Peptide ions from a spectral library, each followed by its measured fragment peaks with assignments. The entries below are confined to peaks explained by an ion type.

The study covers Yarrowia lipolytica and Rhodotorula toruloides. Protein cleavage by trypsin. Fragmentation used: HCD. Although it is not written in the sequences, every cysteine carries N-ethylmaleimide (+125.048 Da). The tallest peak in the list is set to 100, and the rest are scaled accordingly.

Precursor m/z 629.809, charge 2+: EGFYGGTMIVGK
120.0797 40 imm F
129.1011 5 y1-H2O
136.0745 49 imm Y
147.1114 5 y1
169.0598 6 b2-H2O
186.1227 3 y2-H2O
187.0701 18 b2
187.1068 1 y2-NH3
204.1330 32 y2
216.0949 1 int. GGT
221.0912 2 int. YG
303.2015 24 y3
316.1274 5 b3-H2O
334.1383 19 b3
347.1378 4 int. GGTM
403.1987 2 int. GTMI
416.2854 7 y4
454.7293 2 y9-NH3^2+
463.2421 9 y9^2+
479.1910 6 b4-H2O
536.2130 3 b5-H2O
536.7766 3 y10^2+
547.3260 5 y5
648.3747 5 y6
694.2794 6 b7-H2O
705.3954 22 y7
744.4027 6 y8-H2O
762.4158 100 y8
825.3245 3 b8-H2O
907.4686 3 y9-H2O
925.4786 56 y9
938.4000 3 b9-H2O
1072.5490 5 y10
1129.5651 3 y11
Reliability: confident, 99%

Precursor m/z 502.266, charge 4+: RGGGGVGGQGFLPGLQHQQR
110.0705 11 imm H
120.0797 20 imm F
175.1185 9 y1
243.1067 5 int. GGQ
271.1468 7 b3
385.1938 22 b5
392.1954 8 b10^2+
456.2636 14 a6
473.7436 7 y8-NH3^2+
482.2593 100 y8^2+
484.2599 32 b6
497.7613 15 precursor-H2O^4+
538.8014 24 y9^2+
541.2811 19 b7
568.2924 8 y4
598.3063 15 b8
612.3373 8 y10^2+
640.8472 32 y11^2+
696.3579 12 y5
726.3674 6 b9
783.3827 7 b10
930.4439 5 b11
963.5138 27 y8
Reliability: confident, 99%

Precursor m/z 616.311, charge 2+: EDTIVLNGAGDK
129.1023 3 y1-H2O
147.1128 3 y1
185.1649 3 int. IV-CO
187.1443 7 int. TI-CO
213.1607 2 int. IV
215.1392 3 int. TI
217.0826 6 a2
227.0670 8 b2-H2O
245.0777 14 b2
319.1627 9 y3
328.1155 24 b3-H2O
346.1258 21 b3
390.1986 5 y4
431.2154 5 a4
441.2001 21 b4-H2O
447.2219 15 y5
459.2109 5 b4
530.2876 2 a5
540.2683 8 b5-H2O
544.2358 4 y6-NH3
558.2772 2 b5
561.2656 30 y6
657.3209 5 y7-NH3
674.3511 76 y7
756.3860 3 y8-NH3
773.4191 100 y8
886.5021 20 y9
987.5508 15 y10
1102.5759 3 y11
Reliability: confident, 99%

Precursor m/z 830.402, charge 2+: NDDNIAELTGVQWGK
129.1017 7 y1-H2O
147.1127 5 y1
186.1220 4 y2-H2O
204.1345 9 y2
230.0764 17 b2
345.1020 7 b3
390.2126 14 y3
431.1507 5 a4
442.1167 6 b4-NH3
459.1458 29 b4
500.2582 7 y4-H2O
501.2460 7 y4-NH3
518.2737 21 y4
544.2375 14 a5
555.1982 9 b5-NH3
572.2290 21 b5
626.2432 5 b6-NH3
674.3594 22 y6
772.3157 5 b7
775.4079 33 y7
888.4898 27 y8
999.5264 5 y9-H2O
1017.5332 37 y9
1070.5631 5 y10-H2O
1088.5691 100 y10
1201.6528 12 y11
1315.7073 8 y12
Reliability: confident, 99%

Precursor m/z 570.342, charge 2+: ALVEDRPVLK
129.1021 13 y1-H2O
130.0862 14 y1-NH3
147.1127 31 y1
157.1335 69 a2
169.1340 1 int. PV-CO
185.1284 51 b2
185.1656 3 int. LV-CO
197.1286 1 int. PV
201.1233 2 int. VE-CO
213.1602 2 int. LV
229.1186 4 int. VE
242.1849 2 y2-H2O
260.1973 15 y2
284.1975 11 b3
342.6891 2 b6^2+
344.1455 4 int. VED
364.2280 3 y6^2+
391.2184 1 b7^2+
401.1779 1 int. EDR
413.2390 2 b4
428.7478 4 y7^2+
440.7463 2 b8^2+
456.3193 7 y4
469.7638 2 y8-NH3^2+
478.2829 67 y8^2+
500.2479 3 int. VEDR
528.2678 5 b5
534.8254 27 y9^2+
561.3368 4 precursor-H2O^2+
612.4203 24 y5
684.3686 9 b6
727.4461 25 y6
838.4780 8 y7-H2O
839.4635 5 y7-NH3
852.4901 8 a8
856.4879 80 y7
880.4886 28 b8
937.5452 6 y8-H2O
938.5320 4 y8-NH3
955.5567 100 y8
965.5740 12 a9
993.5712 44 b9
1068.6404 2 y9
Reliability: confident, 99%

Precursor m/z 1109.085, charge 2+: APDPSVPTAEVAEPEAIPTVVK
141.1007 3 a2
213.0852 4 int. PD
246.1801 4 y2
266.1493 5 int. PSV-H2O
284.1216 6 b3
284.1571 4 int. PSV
298.1393 4 int. AEP
298.1740 5 int. VPT
381.1725 4 b4
399.1859 4 int. DPSV
450.1908 4 b5-H2O
468.2058 4 b5
496.2382 3 int. PDPSV
539.2800 14 a6
543.3480 39 y5
549.2650 26 b6-H2O
567.2757 44 b6
569.2873 3 int. PTAEVA
656.4330 3 y6
825.9471 12 y16^2+
836.4097 5 b9
875.4908 3 y17^2+
953.5634 27 y9
967.5251 22 y19^2+
1064.5250 5 b11
1082.6007 6 y10
1100.0609 7 precursor-H2O^2+
1135.5581 4 b12
1153.6460 13 y11
1246.6025 4 b13-H2O
1252.7189 8 y12
1264.6105 12 b13
1381.7457 8 y13
1452.7911 5 y14
1650.8953 100 y16
1674.8180 10 b17
Reliability: confident, 98%